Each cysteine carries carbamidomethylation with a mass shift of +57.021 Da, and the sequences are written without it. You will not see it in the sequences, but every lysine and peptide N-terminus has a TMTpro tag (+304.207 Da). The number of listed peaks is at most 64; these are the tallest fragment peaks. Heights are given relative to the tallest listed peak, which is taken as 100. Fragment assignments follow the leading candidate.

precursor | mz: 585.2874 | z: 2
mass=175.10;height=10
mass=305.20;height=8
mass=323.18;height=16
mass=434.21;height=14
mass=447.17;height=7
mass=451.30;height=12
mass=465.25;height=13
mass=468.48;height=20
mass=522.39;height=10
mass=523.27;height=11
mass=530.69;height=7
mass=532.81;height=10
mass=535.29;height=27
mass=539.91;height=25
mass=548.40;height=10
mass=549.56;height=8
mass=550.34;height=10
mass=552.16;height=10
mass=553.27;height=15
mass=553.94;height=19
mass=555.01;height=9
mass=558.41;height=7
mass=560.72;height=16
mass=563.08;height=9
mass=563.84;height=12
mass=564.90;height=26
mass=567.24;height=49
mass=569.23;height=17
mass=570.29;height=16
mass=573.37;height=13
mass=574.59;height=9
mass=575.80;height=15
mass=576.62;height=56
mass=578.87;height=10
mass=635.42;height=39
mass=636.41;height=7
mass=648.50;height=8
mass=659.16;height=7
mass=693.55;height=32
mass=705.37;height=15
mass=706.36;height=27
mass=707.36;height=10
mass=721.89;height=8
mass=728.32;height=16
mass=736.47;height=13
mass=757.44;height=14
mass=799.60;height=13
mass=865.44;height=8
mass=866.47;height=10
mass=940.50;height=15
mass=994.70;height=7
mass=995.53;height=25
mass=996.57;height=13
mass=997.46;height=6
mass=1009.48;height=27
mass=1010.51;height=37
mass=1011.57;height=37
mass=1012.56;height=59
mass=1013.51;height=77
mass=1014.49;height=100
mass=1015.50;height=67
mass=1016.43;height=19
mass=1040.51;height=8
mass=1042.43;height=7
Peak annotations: 175.10 [y1], 447.17 [y3-NH3], 465.25 [b1], 522.39 [b2], 535.29 [y4], 576.62 [parent-H2O++], 635.42 [b3], 636.41 [b3 isotope], 648.50 [y5], 705.37 [y6], 706.36 [b4], 707.36 [b4 isotope], 866.47 [b5], 995.53 [b6], 996.57 [b6 isotope]
Proposed sequence: CGLACER, 90%
Mods: only the fixed ones | Molecular formula: C40[13C]7H81N13[15N]2O15S2 | Calculated monoisotopic mass: 1168.5654 Da | Error: -4.4 ppm | Share of listed intensity explained: 22% | Cleavages seen: 6 of 6 | Source protein: p53 apoptosis effector related to PMP-22 (PERP, Q96FX8) | Protein positions: 4-10 | Residues whose order the peaks leave open: none

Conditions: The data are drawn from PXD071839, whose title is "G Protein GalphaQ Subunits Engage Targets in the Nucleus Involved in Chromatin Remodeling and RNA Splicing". Sample organism: Homo sapiens. Recorded for this sample: strain: HEK293A; material: cells; extract: streptavidin pulldown of biotinylated proteins; multiplexed conditions: Galphaq(Q209L)-TurboID, Galphaq(wild type)-TurboID, TurboID-CaaX control. Proteins were digested with trypsin. Spectra from Orbitrap Fusion, fragmentation method CID. Expect fragment mass errors of up to 0.5 m/z.